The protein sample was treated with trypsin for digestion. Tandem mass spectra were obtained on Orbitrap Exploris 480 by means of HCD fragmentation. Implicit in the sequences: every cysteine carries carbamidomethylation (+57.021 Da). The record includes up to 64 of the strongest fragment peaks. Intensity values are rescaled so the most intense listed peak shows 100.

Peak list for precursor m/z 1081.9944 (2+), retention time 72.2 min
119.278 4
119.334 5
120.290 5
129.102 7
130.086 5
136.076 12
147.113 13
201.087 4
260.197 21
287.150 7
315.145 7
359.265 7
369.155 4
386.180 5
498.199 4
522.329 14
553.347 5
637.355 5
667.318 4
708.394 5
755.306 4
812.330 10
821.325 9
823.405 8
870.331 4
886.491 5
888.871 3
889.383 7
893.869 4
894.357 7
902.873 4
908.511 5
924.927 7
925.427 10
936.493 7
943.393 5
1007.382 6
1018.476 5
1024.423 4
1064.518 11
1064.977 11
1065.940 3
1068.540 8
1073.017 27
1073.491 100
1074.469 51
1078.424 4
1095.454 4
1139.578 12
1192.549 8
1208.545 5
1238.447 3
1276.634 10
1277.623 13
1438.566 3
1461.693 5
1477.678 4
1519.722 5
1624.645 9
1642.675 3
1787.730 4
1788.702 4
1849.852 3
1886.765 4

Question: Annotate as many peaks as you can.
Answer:
ion	m/z
y1	147.113
y2	260.197
y3	359.265
y4	522.329
y5	637.355
y6	708.394
y8	908.511
y9	1068.540
y10	1139.578
y11	1276.634
y13	1519.722
y16^2	924.927
b2	315.145
b3	386.180
b8	1024.423
b9	1095.454
b15^2	902.873
y1-H2O	129.102
y1-NH3	130.086
b3-NH3	369.155
b4-NH3	498.199
b7-NH3	870.331
b8-NH3	1007.382
b9-NH3	1078.424
b10-NH3	1238.447
b12-NH3	1438.566
b13-NH3^2	755.306
b14-NH3	1624.645
b14-H2O^2	812.330
b15-H2O^2	893.869
b15-NH3^2	894.357
b16-NH3	1886.765
b16-H2O^2	943.393
a2	287.150
parent-NH3^2	1073.491
AE internal	201.087
imm(Y)	136.076
y16^2+i	925.427

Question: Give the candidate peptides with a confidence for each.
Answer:
  QWAEENEHACSLADYVIK - 0.99

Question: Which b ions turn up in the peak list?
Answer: b2, b3, b8, b9 and b15.

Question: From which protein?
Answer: Ferritin (DWX27_07685, A0A412PB39, Bacteroides intestinalis), residues 46 to 63; the same sequence is also encoded elsewhere (other genes: 1).

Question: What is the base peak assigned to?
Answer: At m/z 1073.491: parent-NH3^2, corresponding to the whole peptide after loss of ammonia.

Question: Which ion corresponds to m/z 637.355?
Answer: The peak at m/z 637.355 is assigned to y5, which represents the last 5 residues (DYVIK), charge 1+.